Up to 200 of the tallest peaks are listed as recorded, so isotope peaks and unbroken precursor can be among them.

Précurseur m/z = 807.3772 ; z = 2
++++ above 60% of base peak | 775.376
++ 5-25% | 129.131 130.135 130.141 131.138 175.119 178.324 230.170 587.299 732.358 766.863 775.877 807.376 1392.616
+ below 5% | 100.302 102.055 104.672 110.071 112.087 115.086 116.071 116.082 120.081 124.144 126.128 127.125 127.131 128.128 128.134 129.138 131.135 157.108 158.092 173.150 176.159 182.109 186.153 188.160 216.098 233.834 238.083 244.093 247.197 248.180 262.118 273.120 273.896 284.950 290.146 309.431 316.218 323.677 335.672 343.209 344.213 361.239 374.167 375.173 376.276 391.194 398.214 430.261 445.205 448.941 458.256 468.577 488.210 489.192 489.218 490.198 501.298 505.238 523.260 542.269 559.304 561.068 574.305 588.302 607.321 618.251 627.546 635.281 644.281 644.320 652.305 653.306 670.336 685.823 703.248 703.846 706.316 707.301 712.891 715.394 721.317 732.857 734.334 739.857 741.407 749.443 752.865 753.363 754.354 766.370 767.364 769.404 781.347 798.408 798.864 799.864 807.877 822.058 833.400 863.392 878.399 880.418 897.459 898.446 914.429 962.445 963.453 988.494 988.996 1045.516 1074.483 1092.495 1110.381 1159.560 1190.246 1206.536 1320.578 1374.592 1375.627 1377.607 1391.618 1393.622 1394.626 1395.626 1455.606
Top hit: [TMT6plex]-NNEM[Oxidation]VQ[Deamidated]FNTDR (confident, 99%)
Mods: a TMT 6/10/11-plex tag on the N-terminus, oxidation on M4 and deamidation on Q6
Molecular formula: C63[13C]4H105N18[15N]O25S
Error: +2.7 ppm
Explained intensity: 73%
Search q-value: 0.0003
Species: Mus musculus
Residues whose order the peaks leave open: none
Peak assignments:
  102.055 Imm-E
  112.087 Imm-R-NH3
  120.081 Imm-F
  126.128 reporter ion
  127.125 reporter ion
  127.131 reporter ion
  128.128 reporter ion
  128.134 reporter ion
  129.131 reporter ion
  129.138 reporter ion
  130.135 reporter ion
  130.141 reporter ion
  131.135 reporter ion
  131.138 reporter ion
  157.108 y1-H2O
  158.092 y1-NH3
  175.119 y1
  230.170 tag ion
  273.120 y2-NH3
  290.146 y2
  316.218 a1
  344.213 b1
  374.167 y3-NH3
  391.194 y3
  430.261 a2
  458.256 b2
  488.210 y4-NH3
  489.218 y4-NH3 iso1
  490.198 internal-NEM[Oxidation]V
  505.238 y4
  559.304 a3
  587.299 b3
  588.302 b3 iso1
  635.281 y5-NH3
  652.305 y5
  653.306 y5 iso1
  670.336 b4-CH4SO
  734.334 b4
  769.404 b5-CH4SO
  775.376 precursor-CH4SO^2
  775.877 precursor-CH4SO^2 iso1
  781.347 y6
  798.864 precursor-NH3^2
  807.376 precursor^2
  807.877 precursor^2 iso1
  833.400 b5
  863.392 y7-NH3
  880.418 y7
  898.446 b6-CH4SO
  962.445 b6
  963.453 y8-CH4SO
  1045.516 b7-CH4SO
  1092.495 b7-NH3
  1159.560 b8-CH4SO
  1206.536 b8-NH3
  1375.627 b10-CH4SO

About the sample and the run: Sample species: Mus musculus. Experimental condition: strain: C57BL/6J; material: quadriceps muscle; extract: TiO2 phosphopeptide enrichment (acetyl-lysine flow-through); sex: male; mixed groups: young, aged, aged + Corylin, pooled reference. The protease used was trypsin. Analysis was carried out on Orbitrap Fusion Lumos.